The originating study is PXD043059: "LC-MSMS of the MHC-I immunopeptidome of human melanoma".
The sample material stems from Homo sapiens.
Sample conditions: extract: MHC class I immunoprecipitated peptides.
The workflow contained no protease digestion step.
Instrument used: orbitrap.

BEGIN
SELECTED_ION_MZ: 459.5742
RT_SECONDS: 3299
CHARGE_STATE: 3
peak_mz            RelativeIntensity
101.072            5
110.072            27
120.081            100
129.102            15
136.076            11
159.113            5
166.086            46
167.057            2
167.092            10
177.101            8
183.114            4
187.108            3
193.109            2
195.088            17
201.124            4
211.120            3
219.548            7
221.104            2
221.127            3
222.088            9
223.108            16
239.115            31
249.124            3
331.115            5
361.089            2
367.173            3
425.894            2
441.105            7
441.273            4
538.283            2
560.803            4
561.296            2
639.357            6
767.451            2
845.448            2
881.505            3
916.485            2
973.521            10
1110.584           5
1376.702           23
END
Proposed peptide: THQENKRLFGF, 0.99
Mass error: +0.8 ppm | Bonds covered: 8 of 10 | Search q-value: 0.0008 | From protein: DCC-interacting protein 13-alpha (APPL1, Q9UKG1) | Protein positions: 576-586 | Species: Homo sapiens
Assignments:
166.086 → y1
223.108 → y2
639.357 → y5
767.451 → y6
881.505 → y7
425.894 → y10^3
239.115 → b2
367.173 → b3
560.803 → y9-H2O^2
561.296 → y9-NH3^2
221.104 → b2-H2O
211.120 → a2
1376.702 → precursor
101.072 → immonium Q
110.072 → immonium H
120.081 → immonium F